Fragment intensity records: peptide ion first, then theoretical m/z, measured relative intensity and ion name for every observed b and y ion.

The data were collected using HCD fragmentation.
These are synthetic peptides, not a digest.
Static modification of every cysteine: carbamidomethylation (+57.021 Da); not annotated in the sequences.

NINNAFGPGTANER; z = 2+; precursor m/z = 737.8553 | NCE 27
(1247.58, 23.00) "y12"
(1133.53, 14.00) "y11"
(1019.49, 20.00) "y10"
(948.45, 68.02) "y9"
(801.38, 100.00) "y8"
(744.36, 49.00) "y7"
(731.35, 4.00) "b7"
(680.83, 1.00) "y13++"
(674.33, 8.00) "b6"
(647.31, 4.00) "y6"
(624.29, 6.00) "y12++"
(590.29, 4.00) "y5"
(527.26, 37.01) "b5"
(489.24, 10.00) "y4"
(474.73, 2.00) "y9++"
(456.22, 9.00) "b4"
(418.20, 6.00) "y3"
(401.20, 1.00) "y8++"
(372.69, 1.00) "y7++"
(342.18, 9.00) "b3"
(304.16, 3.00) "y2"
(228.13, 27.00) "b2"
(175.12, 5.00) "y1"

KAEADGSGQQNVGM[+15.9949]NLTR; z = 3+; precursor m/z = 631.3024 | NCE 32
(1185.55, 2.00) "b12"
(1086.48, 13.00) "b11"
(1048.52, 5.00) "y9"
(972.44, 11.00) "b10"
(920.46, 24.00) "y8"
(844.38, 27.00) "b9"
(806.42, 22.00) "y7"
(716.32, 15.00) "b8"
(707.35, 100.00) "y6"
(689.33, 2.00) "y13++"
(659.30, 23.00) "b7"
(650.33, 10.00) "y5"
(593.28, 10.00) "b12++"
(572.27, 6.00) "b6"
(543.74, 10.00) "b11++"
(515.25, 12.00) "b5"
(503.29, 15.00) "y4"
(486.72, 9.00) "b10++"
(422.69, 8.00) "b9++"
(403.71, 4.00) "y7++"
(400.22, 6.00) "b4"
(389.25, 5.00) "y3"
(358.66, 3.00) "b8++"
(354.18, 1.00) "y6++"
(330.15, 2.00) "b7++"
(329.18, 5.00) "b3"
(276.17, 14.00) "y2"
(200.14, 3.00) "b2"
(175.12, 8.00) "y1"

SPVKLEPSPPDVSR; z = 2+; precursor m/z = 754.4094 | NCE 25
(1224.66, 8.00) "y11"
(1147.60, 5.00) "b11"
(1096.56, 37.01) "y10"
(983.48, 47.00) "y9"
(854.44, 100.00) "y8"
(838.47, 8.00) "b8"
(757.38, 3.00) "y7"
(670.35, 11.00) "y6"
(662.37, 7.00) "y12++"
(654.38, 64.01) "b6"
(612.83, 18.99) "y11++"
(525.34, 30.00) "b5"
(412.26, 22.00) "b4"
(361.22, 11.00) "y3"
(284.16, 20.00) "b3"
(185.09, 8.00) "b2"

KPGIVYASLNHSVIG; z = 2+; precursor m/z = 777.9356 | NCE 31
(1426.77, 2.00) "y14"
(1329.72, 4.00) "y13"
(1272.69, 2.00) "y12"
(1180.65, 3.00) "b11"
(1159.61, 4.00) "y11"
(1060.54, 7.00) "y10"
(1043.59, 27.00) "b10"
(929.55, 6.00) "b9"
(897.48, 4.00) "y9"
(826.44, 3.00) "y8"
(816.46, 2.00) "b8"
(740.42, 26.00) "b14++"
(729.43, 3.00) "b7"
(683.88, 50.98) "b13++"
(658.39, 4.00) "b6"
(634.34, 100.00) "b12++"
(626.33, 8.00) "y6"
(590.83, 39.99) "b11++"
(512.28, 7.00) "y5"
(495.33, 9.00) "b5"
(396.26, 12.00) "b4"
(226.15, 14.00) "b2"
(189.12, 6.00) "y2"

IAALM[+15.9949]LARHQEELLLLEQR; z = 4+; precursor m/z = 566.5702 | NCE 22
(916.53, 2.00) "b16++"
(859.98, 42.99) "b15++"
(803.44, 100.00) "b14++"
(771.47, 5.00) "y6"
(746.90, 85.01) "b13++"
(717.40, 17.00) "y18+++"
(693.72, 20.00) "y17+++"
(690.36, 21.00) "b12++"
(670.04, 2.00) "y16+++"
(658.39, 33.01) "y5"
(625.84, 1.00) "b11++"
(611.35, 1.00) "b16+++"
(583.33, 1.00) "y14+++"
(573.66, 2.00) "b15+++"
(545.30, 66.02) "y4"
(535.96, 3.00) "b14+++"
(498.27, 5.00) "b13+++"
(460.57, 5.00) "b12+++"
(432.22, 49.00) "y3"
(386.24, 4.00) "y6++"
(329.70, 13.00) "y5++"
(303.18, 12.00) "y2"
(273.16, 18.01) "y4++"
(216.61, 2.00) "y3++"
(185.13, 7.00) "b2"
(175.12, 2.00) "y1"

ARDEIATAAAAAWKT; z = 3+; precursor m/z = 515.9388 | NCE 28
(1298.65, 9.52) "b13"
(1112.57, 20.63) "b12"
(1041.53, 3.17) "b11"
(970.50, 9.52) "b10"
(961.51, 1.59) "y10"
(899.46, 33.33) "b9"
(890.47, 14.28) "y9"
(828.42, 61.91) "b8"
(789.43, 28.56) "y8"
(757.38, 46.02) "b7"
(718.39, 68.26) "y7"
(713.88, 1.59) "b14++"
(656.34, 80.96) "b6"
(649.83, 7.93) "b13++"
(647.35, 96.83) "y6"
(585.30, 49.19) "b5"
(576.31, 100.00) "y5"
(556.79, 6.35) "b12++"
(521.27, 22.22) "b11++"
(505.28, 66.65) "y4"
(485.75, 47.61) "b10++"
(472.22, 26.98) "b4"
(450.23, 85.69) "b9++"
(445.74, 4.76) "y9++"
(434.24, 42.85) "y3"
(414.71, 73.00) "b8++"
(395.22, 3.17) "y8++"
(379.20, 41.26) "b7++"
(359.70, 6.35) "y7++"
(343.17, 1.59) "b3"
(328.67, 11.11) "b6++"
(324.18, 9.52) "y6++"
(293.15, 1.59) "b5++"
(288.66, 7.93) "y5++"
(248.16, 53.96) "y2"
(120.07, 34.91) "y1"

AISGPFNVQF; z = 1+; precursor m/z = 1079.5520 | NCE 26
(914.47, 28.00) "b9"
(895.43, 35.01) "y8"
(808.40, 32.01) "y7"
(786.41, 100.00) "b8"
(751.38, 35.01) "y6"
(687.35, 28.00) "b7"
(573.30, 11.00) "b6"
(507.26, 5.00) "y4"
(426.23, 1.00) "b5"
(393.21, 2.00) "y3"
(329.18, 1.00) "b4"
(294.14, 7.00) "y2"